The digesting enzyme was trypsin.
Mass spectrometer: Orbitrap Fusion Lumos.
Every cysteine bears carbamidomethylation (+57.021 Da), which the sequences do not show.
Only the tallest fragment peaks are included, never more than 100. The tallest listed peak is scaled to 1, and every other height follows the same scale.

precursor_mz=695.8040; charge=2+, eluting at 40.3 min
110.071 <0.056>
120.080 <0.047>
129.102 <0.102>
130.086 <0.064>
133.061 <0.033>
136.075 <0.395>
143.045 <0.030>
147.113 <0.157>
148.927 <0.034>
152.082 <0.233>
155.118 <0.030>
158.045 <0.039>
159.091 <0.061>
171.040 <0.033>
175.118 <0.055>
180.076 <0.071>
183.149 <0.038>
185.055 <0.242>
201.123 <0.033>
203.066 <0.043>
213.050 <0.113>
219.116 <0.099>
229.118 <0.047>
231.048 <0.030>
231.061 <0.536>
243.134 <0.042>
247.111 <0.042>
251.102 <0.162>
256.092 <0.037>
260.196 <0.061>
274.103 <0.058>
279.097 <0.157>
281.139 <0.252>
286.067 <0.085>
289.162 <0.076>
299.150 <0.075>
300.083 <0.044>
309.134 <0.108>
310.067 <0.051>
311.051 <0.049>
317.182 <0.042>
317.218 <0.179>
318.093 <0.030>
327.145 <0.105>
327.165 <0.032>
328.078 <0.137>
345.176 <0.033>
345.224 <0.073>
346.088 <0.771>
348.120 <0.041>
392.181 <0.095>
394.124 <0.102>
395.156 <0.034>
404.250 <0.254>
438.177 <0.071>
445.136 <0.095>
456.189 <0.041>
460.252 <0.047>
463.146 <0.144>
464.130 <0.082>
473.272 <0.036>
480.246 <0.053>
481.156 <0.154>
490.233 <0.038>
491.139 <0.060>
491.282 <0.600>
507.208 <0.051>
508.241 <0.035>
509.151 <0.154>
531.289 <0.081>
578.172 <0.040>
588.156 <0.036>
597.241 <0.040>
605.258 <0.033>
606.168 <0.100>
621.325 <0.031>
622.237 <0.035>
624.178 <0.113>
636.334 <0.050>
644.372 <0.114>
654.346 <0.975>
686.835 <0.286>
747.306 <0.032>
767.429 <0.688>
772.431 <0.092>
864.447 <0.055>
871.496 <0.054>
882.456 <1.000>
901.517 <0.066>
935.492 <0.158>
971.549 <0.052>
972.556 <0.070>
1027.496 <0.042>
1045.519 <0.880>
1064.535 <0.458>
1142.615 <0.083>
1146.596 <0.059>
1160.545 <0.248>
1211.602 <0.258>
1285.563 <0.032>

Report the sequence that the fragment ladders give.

Precursor: m/z 695.8040; charge: 2+; neutral mass: 1389.593 Da.

Starting from water plus a proton (19.018), the y series reads from the C-terminus:
y1 147.113: +128.095 = K
y2 260.196: +113.083 = L/I
y3 317.218: +57.022 = G
y4 404.250: +87.032 = S
y5 491.282: +87.032 = S
y6 654.346: +163.064 = Y
y7 767.429: +113.083 = L/I
y8 882.456: +115.027 = D
y9 1045.519: +163.063 = Y
y10 1160.545: +115.026 = D
From the end of the y ladder to the whole peptide (MH+): 230.06 = possibly D + D

From the N-terminus, the b series, with one proton (1.007) as its origin:
b2 231.061: +230.054 = possibly D + D
b3 346.088: +115.027 = D
b4 509.151: +163.063 = Y
b5 624.178: +115.027 = D

What the steps support is {230.054}DYDLYSSGLK; they leave the rest open. L = Leu or Ile.

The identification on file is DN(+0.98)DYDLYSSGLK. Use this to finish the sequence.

- DN(+0.98): calculated 230.054, observed 230.054
Peptide mass: 1389.594 Da (calculated).

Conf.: 98%
Fragment matches: 129.102 is y_1-H2O, 130.086 is y_1-NH3, 136.075 is immonium Y, 147.113 is y_1, 201.123 is internal DL-CO, 203.066 is a_2, 213.050 is b_2-H2O, 229.118 is internal DL, 231.061 is b_2, 251.102 is internal YS, 260.196 is y_2, 279.097 is internal DY, 317.218 is y_3, 318.093 is a_3, 328.078 is b_3-H2O, 345.176 is internal SSGL, 346.088 is b_3, 392.181 is internal YDL, 394.124 is internal N(+0.98)DY, 395.156 is internal YSSG, 404.250 is y_4, 473.272 is y_5-H2O, 481.156 is a_4, 491.139 is b_4-H2O, 491.282 is y_5, 507.208 is internal DYDL, 509.151 is b_4, 606.168 is b_5-H2O, 624.178 is b_5, 636.334 is y_6-H2O, 654.346 is y_6, 767.429 is y_7, 864.447 is y_8-H2O, 882.456 is y_8, 1045.519 is y_9, 1160.545 is y_10